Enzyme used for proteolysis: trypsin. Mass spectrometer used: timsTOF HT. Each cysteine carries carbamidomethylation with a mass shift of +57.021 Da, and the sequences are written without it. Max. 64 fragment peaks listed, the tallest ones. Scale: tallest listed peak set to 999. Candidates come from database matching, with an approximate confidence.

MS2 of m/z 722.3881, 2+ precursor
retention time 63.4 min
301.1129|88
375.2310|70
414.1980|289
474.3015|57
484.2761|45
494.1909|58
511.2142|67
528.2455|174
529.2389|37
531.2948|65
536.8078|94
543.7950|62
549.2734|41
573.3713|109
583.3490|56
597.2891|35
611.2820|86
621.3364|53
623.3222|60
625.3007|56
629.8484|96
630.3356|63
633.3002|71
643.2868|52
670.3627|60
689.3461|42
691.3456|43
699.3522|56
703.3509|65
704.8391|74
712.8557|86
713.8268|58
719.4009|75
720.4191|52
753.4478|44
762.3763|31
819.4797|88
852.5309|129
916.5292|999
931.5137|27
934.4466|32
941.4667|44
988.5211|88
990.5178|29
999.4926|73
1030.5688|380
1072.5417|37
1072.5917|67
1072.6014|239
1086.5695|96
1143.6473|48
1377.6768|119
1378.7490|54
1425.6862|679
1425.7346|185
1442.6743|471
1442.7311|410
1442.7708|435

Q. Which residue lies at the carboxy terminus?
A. R = arginine.

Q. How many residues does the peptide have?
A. It contains 13 residues.

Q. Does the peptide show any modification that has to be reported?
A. The answer is yes: oxidation on M8.

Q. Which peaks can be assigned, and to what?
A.
  375.2310 y3
  474.3015 y4
  573.3713 y5
  720.4191 y6
  819.4797 y7
  916.5292 y8
  1030.5688 y9
  1143.6473 y10
  629.8484 y11²⁺
  301.1129 b3
  414.1980 b4
  528.2455 b5
  625.3007 b6
  852.5309 y8-CH4SO
  621.3364 y11-NH3²⁺
  511.2142 b5-NH3

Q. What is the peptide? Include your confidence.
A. NADLNPVM[+15.9949]VVVTR (0.99)